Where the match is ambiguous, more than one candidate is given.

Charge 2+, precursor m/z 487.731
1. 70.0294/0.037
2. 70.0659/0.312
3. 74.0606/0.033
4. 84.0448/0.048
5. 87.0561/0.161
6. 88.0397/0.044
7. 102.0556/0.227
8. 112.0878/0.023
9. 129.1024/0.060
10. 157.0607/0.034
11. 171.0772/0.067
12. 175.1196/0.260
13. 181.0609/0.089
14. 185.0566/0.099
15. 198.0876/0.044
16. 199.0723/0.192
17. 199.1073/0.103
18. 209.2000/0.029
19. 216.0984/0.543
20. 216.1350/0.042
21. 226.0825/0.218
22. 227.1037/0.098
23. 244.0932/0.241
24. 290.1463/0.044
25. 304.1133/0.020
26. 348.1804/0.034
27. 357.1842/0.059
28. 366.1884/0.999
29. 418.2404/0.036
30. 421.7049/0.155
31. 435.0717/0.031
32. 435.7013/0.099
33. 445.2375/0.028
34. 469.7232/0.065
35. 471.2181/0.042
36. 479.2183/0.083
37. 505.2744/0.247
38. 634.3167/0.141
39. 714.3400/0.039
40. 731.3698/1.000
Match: NEPESKDR (confident)
Mods: none
Intensity explained: 84%
Protein's organism: Homo sapiens
Observed mass: 973.447 Da
Termini: one end was not made by the enzyme
Stretches of unproven order: N1-E2
Fragment assignments:
70.07 → immonium P
84.04 → immonium E-H2O
87.06 → a1
88.04 → immonium D
102.06 → immonium E
112.09 → immonium R-NH3
175.12 → y1
199.11 → int(EP-CO)
216.10 → a2
216.14 → int(SK)
226.08 → b2-H2O
227.10 → int(EP)
244.09 → b2
290.15 → y2
357.18 → y6-H2O^2
366.19 → y6^2
418.24 → y3
421.70 → y7-H2O^2
479.22 → prec-NH3^2
505.27 → y4
634.32 → y5
714.34 → y6-NH3
731.37 → y6

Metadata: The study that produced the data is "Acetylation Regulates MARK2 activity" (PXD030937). Taxonomy: Homo sapiens. Recorded for this sample: strain: 293A; material: immunopurified MARK2 gel band from transfected cells; genotype: MARK2-K82R (kinase inactive) overexpression. The digestion used trypsin. Acquisition details: instrument Q Exactive HF, fragmentation HCD.